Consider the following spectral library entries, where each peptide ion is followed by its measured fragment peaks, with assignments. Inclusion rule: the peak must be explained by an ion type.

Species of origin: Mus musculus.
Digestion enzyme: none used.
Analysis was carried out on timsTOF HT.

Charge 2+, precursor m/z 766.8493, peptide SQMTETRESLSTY
216.096 60 b2
283.127 100 y2
347.141 40 b3
370.162 27 y3
448.180 16 b4
482.211 17 b8++
573.270 35 b10-H2O++
616.783 56 b11-H2O++
699.315 10 y6
757.838 20 precursor-H2O++
834.379 20 b7
855.420 13 y7
956.463 12 y8
1033.431 14 b9-NH3
1050.446 16 b9
1163.537 56 b10
1186.563 25 y10
1317.590 11 y11
Match confidence: 99%

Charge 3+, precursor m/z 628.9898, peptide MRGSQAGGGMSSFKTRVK
316.216 18 y5++
373.172 10 b8++
389.748 19 y6++
401.687 21 b9++
402.281 14 y3
429.223 9 int(RGSQ)
432.201 7 b4
433.271 16 y7++
468.277 7 y8-NH3++
476.780 35 y8++
503.333 71 y4
510.731 8 b11++
554.247 6 b12++
560.263 16 b5
599.332 7 y11++
603.303 6 a6
622.985 36 precursor-H2O+++
623.316 47 precursor-NH3+++
631.303 13 b6
631.426 65 y5
688.321 10 b7
745.343 27 b8
778.494 30 y6
802.363 100 b9
820.394 11 b16++
847.518 9 y7-H2O
861.422 7 b17-NH3++
865.523 37 y7
933.406 10 b10
952.554 51 y8
1020.440 8 b11
1083.604 7 y9
1107.465 8 b12
Match confidence: 99%

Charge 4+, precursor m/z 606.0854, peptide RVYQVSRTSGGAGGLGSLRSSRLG
421.556 10 b12+++
445.252 8 b7++
458.258 6 y9-NH3++
519.293 8 y5
580.334 8 y12++
596.313 10 b11++
601.828 100 precursor-NH3++++
602.078 66 precursor-NH3++++ M+1
631.830 17 b12++
644.367 8 y14++
658.362 18 y6-NH3
660.347 11 b13++
688.856 22 b14++
716.386 20 y16++
722.711 8 y22+++
733.405 15 b6
755.741 26 y23+++
766.910 28 y17++
773.916 8 b16++
Match confidence: 99%